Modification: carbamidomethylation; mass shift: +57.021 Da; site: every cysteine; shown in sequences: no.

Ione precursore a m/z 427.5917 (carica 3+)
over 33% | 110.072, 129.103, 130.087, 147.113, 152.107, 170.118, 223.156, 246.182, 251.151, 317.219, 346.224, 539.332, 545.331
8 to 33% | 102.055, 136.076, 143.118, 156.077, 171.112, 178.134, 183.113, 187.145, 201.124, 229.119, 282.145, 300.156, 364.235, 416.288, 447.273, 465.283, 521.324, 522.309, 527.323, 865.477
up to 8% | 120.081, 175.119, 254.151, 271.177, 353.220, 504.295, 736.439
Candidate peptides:
1) HILTGK(hib)EVAVK [90%]
Mods: hydroxyisobutyrylation on K6 | Calculated mass: 1279.7500 Da | Precursor error: +2.6 ppm | Explained intensity: 73% | Bond coverage: 9 of 10 | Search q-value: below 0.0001 | Protein match: Serine/threonine-protein kinase MARK2 (Mark2, Q05512) | Location: 72-82 | Organism: Mus musculus | Order not fixed by the main ion series: H1-I2
Fragment matches: [(147.113, "y1"), (246.182, "y2"), (317.219, "y3"), (416.288, "y4"), (545.331, "y5"), (251.151, "b2"), (364.235, "b3"), (465.283, "b4"), (522.309, "b5"), (736.439, "b6"), (865.477, "b7"), (129.103, "y1-18"), (130.087, "y1-17"), (527.323, "y5-18"), (346.224, "b3-18"), (447.273, "b4-18"), (504.295, "b5-18"), (223.156, "a2"), (143.118, "internal VA-28"), (171.112, "internal VA"), (201.124, "internal EV-28"), (229.119, "internal EV"), (282.145, "internal EVA-18"), (300.156, "internal EVA"), (102.055, "imm(E)"), (110.072, "imm(H)")]

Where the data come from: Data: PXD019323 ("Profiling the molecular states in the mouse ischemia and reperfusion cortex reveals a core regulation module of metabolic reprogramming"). The sample comes from Mus musculus. The peptides result from digestion with trypsin. The peptide ions were fragmented by HCD; the mass spectrometer was Q Exactive Plus.